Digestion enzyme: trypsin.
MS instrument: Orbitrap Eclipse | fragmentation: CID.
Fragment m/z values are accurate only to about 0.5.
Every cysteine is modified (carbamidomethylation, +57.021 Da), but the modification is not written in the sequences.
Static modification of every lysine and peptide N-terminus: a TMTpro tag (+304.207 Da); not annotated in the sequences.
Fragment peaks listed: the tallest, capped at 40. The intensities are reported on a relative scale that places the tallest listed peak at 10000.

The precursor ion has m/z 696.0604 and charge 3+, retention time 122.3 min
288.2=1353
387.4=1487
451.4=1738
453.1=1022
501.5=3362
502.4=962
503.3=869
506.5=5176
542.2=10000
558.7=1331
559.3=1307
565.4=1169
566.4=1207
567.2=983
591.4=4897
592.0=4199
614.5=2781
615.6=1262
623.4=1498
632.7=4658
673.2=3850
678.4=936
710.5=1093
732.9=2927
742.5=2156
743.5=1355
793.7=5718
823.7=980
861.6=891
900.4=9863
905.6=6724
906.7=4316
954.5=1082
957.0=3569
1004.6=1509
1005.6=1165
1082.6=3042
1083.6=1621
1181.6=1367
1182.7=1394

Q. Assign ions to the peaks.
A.
y2	288.2
y3	387.4
y4	501.5
y5	614.5
y6	742.5
y7	905.6
y8	1004.6
b2	565.4
b5	954.5
b6 2+	506.5
b7	1082.6
b7 2+	542.2
b8	1181.6
b8 2+	591.4
b9 2+	673.2
b11 2+	793.7
b13 2+	900.4
b14 2+	957.0
y4 iso1	502.4
y5 iso1	615.6
y6 iso1	743.5
y7 iso1	906.7
y8 iso1	1005.6
b7 iso1	1083.6

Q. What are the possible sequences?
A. LFEPYGAVYQINVLR, probability 99%

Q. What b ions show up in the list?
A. b2, b5, b6, b7, b8, b9, b11, b13 and b14.

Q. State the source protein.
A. CUGBP Elav-like family member 2 (Celf2, Q9Z0H4), residues 59 to 73.

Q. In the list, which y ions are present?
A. y2, y3, y4, y5, y6, y7 and y8.

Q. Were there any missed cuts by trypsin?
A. It has none.